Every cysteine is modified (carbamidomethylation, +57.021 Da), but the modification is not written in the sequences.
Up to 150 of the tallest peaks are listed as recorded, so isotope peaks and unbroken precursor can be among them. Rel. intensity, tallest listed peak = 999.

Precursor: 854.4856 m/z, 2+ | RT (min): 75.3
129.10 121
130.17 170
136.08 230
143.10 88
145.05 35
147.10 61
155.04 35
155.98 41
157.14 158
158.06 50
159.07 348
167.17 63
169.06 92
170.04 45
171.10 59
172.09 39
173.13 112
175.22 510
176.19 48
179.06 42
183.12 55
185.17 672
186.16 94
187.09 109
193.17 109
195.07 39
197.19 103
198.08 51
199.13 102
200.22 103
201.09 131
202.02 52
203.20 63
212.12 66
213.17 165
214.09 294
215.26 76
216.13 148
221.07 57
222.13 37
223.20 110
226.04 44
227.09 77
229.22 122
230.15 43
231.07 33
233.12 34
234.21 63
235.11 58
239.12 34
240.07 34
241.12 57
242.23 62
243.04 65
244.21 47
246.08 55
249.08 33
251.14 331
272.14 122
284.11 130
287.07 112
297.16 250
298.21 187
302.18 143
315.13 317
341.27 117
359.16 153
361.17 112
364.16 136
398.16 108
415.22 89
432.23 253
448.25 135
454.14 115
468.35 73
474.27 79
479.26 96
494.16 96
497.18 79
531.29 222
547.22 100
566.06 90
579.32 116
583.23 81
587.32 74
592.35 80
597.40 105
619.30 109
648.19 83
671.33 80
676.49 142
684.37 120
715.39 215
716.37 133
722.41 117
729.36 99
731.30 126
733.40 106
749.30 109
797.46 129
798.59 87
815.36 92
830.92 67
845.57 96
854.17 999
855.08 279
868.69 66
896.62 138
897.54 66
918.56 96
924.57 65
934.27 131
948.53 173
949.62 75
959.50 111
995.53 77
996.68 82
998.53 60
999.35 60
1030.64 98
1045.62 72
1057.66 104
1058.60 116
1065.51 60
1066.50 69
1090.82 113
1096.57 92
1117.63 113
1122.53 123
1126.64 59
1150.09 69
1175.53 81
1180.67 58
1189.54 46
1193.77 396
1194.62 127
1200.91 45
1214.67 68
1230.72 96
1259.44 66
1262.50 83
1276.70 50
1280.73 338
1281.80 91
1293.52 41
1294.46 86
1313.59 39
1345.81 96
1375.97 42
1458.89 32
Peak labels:
147.10: y1 +K
284.11: y2 +H
341.27: y3 +G
454.14: y4 +L
583.23: y5 +E
684.37: y6 +T
797.46: y7 +L
896.62: y8 +V
995.53: y9 +V
1096.57: y10 +T
1193.77: y11 +P
1280.73: y12 +S
214.09: b2 +VN
315.13: b3 +T
129.10: y1-H2O
1375.97: y13-H2O
197.19: b2-NH3
297.16: b3-H2O
497.18: b5-H2O
287.07: a3
845.57: parent-H2O++
897.54: y8 M+1
1194.62: y11 M+1
1281.80: y12 M+1
Potential peptides:
  VNTISPTVVLTELGHK	near certain
Intensity explained: 20%; Bond coverage: 14 of 15; Species: Mycolicibacterium smegmatis; Order not shown by the fragments: V1-N2

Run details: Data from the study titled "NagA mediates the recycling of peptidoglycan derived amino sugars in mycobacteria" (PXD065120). The biological source of the sample is Mycolicibacterium smegmatis. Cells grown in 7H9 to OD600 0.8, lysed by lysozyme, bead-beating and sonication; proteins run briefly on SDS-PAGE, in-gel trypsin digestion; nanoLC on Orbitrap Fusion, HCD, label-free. Conditions of this sample: material: whole cells; medium: Middlebrook 7H9; time: mid-exponential phase (OD600 0.8); genotype: wild type. Cleaved with trypsin. Analysis was carried out on Orbitrap Fusion. MS2 resolution: low (0.5 m/z tolerance).